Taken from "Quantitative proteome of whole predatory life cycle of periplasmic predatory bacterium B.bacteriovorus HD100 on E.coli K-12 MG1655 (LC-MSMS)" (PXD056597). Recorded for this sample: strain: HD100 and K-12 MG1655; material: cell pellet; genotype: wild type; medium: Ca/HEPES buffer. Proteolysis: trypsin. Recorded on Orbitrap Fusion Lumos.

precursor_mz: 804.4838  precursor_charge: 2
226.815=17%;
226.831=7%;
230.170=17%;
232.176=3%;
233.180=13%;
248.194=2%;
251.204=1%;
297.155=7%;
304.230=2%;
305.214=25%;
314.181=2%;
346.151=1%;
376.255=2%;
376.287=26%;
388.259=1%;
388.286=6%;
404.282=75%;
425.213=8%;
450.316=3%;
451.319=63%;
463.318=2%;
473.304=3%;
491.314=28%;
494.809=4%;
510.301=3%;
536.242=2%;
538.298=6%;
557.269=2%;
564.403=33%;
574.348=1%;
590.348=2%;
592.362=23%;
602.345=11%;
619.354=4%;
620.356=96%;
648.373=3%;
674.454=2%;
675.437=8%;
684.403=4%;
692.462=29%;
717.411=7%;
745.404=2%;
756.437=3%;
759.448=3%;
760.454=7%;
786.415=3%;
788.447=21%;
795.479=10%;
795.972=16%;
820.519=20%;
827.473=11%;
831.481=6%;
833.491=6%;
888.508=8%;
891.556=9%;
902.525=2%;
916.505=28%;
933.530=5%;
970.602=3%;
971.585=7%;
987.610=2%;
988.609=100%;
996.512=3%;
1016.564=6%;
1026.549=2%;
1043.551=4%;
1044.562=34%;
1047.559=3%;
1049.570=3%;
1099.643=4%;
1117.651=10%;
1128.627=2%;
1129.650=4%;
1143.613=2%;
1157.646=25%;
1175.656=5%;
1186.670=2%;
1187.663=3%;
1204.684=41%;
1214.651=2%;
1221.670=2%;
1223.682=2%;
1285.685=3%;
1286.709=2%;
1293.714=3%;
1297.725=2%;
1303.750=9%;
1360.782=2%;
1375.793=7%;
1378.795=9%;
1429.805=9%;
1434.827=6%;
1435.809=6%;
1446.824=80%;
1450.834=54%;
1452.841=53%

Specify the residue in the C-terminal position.
K (lysine).

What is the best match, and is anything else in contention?
[TMTpro]-VSEPAQQLK[TMTpro] (99%)

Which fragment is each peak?
297.155 is int PAQ | 305.214 is tag ion | 376.287 is a1 | 404.282 is b1 | 425.213 is int PAQQ | 451.319 is y1 | 463.318 is a2 | 473.304 is b2-H2O | 491.314 is b2 | 494.809 is y6++ | 538.298 is int PAQQL | 564.403 is y2 | 592.362 is a3 | 602.345 is b3-H2O | 620.356 is b3 | 674.454 is y3-H2O | 675.437 is y3-NH3 | 692.462 is y3 | 717.411 is b4 | 760.454 is a5 | 788.447 is b5 | 795.479 is prec-H2O++ | 795.972 is prec-NH3++ | 820.519 is y4 | 888.508 is a6 | 891.556 is y5 | 916.505 is b6 | 971.585 is y6-NH3 | 988.609 is y6 | 1016.564 is a7 | 1026.549 is b7-H2O | 1044.562 is b7 | 1099.643 is y7-H2O | 1117.651 is y7 | 1129.650 is a8 | 1157.646 is b8 | 1186.670 is y8-H2O | 1187.663 is y8-NH3 | 1204.684 is y8

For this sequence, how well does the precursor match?
The error is -0.6 ppm relative to the theoretical m/z of 804.4843.

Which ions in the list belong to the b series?
b1, b2, b3, b4, b5, b6, b7 and b8.

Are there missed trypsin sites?
Count: 0.